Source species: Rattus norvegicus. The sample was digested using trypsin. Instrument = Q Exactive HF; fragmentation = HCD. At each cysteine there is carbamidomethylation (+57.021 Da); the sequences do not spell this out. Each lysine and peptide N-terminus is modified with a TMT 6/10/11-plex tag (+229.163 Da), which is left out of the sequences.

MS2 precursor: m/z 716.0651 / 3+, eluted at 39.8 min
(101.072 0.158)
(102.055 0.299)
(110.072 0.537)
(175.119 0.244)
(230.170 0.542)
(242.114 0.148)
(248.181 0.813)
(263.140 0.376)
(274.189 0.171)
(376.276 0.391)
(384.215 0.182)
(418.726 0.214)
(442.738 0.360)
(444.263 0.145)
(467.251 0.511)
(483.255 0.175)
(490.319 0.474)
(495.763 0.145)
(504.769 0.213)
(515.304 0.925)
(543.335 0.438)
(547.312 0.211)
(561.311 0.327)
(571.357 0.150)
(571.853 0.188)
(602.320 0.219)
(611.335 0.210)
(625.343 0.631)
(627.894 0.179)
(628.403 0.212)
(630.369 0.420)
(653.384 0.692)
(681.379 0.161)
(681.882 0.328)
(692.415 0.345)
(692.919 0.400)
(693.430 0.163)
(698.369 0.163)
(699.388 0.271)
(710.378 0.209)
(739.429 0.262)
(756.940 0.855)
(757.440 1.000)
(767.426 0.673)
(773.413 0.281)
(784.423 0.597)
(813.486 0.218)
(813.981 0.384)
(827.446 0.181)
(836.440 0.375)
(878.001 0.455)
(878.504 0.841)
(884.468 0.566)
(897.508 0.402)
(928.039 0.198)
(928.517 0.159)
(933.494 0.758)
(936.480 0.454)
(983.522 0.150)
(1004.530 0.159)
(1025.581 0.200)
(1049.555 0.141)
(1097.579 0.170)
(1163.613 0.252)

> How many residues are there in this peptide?
Residues: 15.

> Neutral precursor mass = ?
The neutral mass is 2145.173 Da, from (m/z − 1.00728) × 3.

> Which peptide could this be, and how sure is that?
VVDSHPSGLQLMYNK
P(correct): 0.99
Runners-up: none in contention

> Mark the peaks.
101.07 [Imm-Q] | 110.07 [Imm-H] | 230.17 [cleaved tag] | 242.11 [int PSG] | 376.28 [y1] | 384.22 [b5++] | 467.25 [b7-H2O++] | 483.26 [int PSGLQ] | 490.32 [y2] | 495.76 [b8-H2O++] | 504.77 [b8++] | 543.34 [b3] | 561.31 [b9++] | 625.34 [b10++] | 630.37 [b4] | 653.38 [y3] | 681.38 [y10-H2O++] | 681.88 [b11++] | 739.43 [a5] | 767.43 [b5] | 784.42 [y4] | 897.51 [y5] | 933.49 [b7-H2O]

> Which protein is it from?
Conserved oligomeric Golgi complex subunit 2 (Cog2, A6KJ08), residues 264 to 278.